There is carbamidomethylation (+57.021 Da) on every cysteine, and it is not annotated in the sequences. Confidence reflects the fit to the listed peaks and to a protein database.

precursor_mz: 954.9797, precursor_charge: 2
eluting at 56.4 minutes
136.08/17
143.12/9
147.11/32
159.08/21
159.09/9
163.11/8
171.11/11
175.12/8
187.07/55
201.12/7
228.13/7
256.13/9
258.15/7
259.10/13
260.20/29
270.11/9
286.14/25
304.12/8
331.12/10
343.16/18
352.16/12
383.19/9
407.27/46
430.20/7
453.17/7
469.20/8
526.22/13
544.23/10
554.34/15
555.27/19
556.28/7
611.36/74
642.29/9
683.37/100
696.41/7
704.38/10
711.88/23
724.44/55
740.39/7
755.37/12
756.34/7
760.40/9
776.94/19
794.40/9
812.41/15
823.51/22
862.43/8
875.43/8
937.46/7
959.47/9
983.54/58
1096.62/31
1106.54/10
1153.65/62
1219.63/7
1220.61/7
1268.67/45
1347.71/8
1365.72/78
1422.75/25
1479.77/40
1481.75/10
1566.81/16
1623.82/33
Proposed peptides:
  DAVGSGGPN[Deamidated]GLCVLGFFLK - 0.99
Monoisotopic mass: 1907.9451 Da; Neutral mass: 1907.945 Da; Residues the ladder does not order: D1-A2
Annotated peaks: {"143.12": "internal AV-CO", "147.11": "y1+", "159.08": "a2+", "171.11": "internal AV", "187.07": "b2+", "228.13": "internal AVG", "258.15": "a3+", "259.10": "internal GSGG", "260.20": "y2+", "270.11": "internal GPN[Deamidated]", "286.14": "b3+", "343.16": "b4+", "352.16": "internal GFF", "383.19": "internal PN[Deamidated]GL", "407.27": "y3+", "430.20": "b5+", "469.20": "b6-H2O+", "526.22": "b7-H2O+", "544.23": "b7+", "554.34": "y4+", "611.36": "y5+", "642.29": "internal PN[Deamidated]GLCV", "683.37": "y12++", "711.88": "y13++", "724.44": "y6+", "740.39": "y14++", "812.41": "y16++", "823.51": "y7+", "983.54": "y8+", "1096.62": "y9+", "1153.65": "y10+", "1268.67": "y11+", "1365.72": "y12+", "1422.75": "y13+", "1479.77": "y14+", "1566.81": "y15+", "1623.82": "y16+"}

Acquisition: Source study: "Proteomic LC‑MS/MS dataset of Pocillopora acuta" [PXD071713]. The biological source of the sample is Pocillopora acuta. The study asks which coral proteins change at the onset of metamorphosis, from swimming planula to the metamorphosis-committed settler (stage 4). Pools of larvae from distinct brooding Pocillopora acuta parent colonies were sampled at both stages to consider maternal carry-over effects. Sample details: material: whole larvae (pool of 10); time: stage 4 settler. Cleaved with trypsin. The mass spectrometer used was Q Exactive HF, with HCD as the fragmentation method.